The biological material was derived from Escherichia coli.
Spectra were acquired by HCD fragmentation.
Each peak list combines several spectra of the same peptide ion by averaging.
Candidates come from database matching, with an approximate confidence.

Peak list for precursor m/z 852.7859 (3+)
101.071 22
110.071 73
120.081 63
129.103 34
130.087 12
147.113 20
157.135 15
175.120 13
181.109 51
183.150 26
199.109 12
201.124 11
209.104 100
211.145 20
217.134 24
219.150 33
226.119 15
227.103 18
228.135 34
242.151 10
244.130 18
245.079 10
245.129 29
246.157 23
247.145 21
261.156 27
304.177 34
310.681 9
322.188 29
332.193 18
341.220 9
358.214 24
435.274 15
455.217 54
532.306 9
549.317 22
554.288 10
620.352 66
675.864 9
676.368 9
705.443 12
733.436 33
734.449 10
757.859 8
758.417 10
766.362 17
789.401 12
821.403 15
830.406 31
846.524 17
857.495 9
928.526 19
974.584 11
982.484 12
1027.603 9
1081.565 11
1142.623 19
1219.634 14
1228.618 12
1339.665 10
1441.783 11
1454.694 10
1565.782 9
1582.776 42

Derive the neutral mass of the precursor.
Mass (neutral) 2555.336 Da, computed as (m/z − 1.00728) × 3.

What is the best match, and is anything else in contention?
HALLNAILQPEQFVEIGESLANK and a sodium ion in place of a proton (+21.982 Da), position not fixed by the fragments
Assignment confidence: secure, 99%

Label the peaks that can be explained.
  101.07 Imm-Q
  110.07 Imm-H
  120.08 Imm-F
  129.10 y1-H2O
  130.09 y1-NH3
  147.11 y1
  181.11 a2
  199.11 internal PE-CO
  201.12 internal SL
  209.10 b2
  219.15 internal FV-CO
  226.12 internal QP
  227.10 internal PE
  228.14 internal LN
  242.15 internal LQ
  244.13 y2-NH3
  247.15 internal FV
  261.16 y2
  304.18 b3-H2O
  310.68 b6++
  322.19 b3
  332.19 y3
  341.22 internal LLN
  358.21 b7-H2O++
  435.27 b4
  532.31 y5
  549.32 b5
  620.35 b6
  705.44 a7
  733.44 b7
  734.45 b7 M+1
  846.52 b8
  974.58 b9
  982.48 y9
  1081.57 y10
  1228.62 y11
  1339.67 y12-NH3
  1582.78 y14

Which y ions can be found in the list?
y1, y2, y3, y5, y9, y10, y11 and y14.

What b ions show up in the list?
b2, b3, b4, b5, b6, b7, b8 and b9.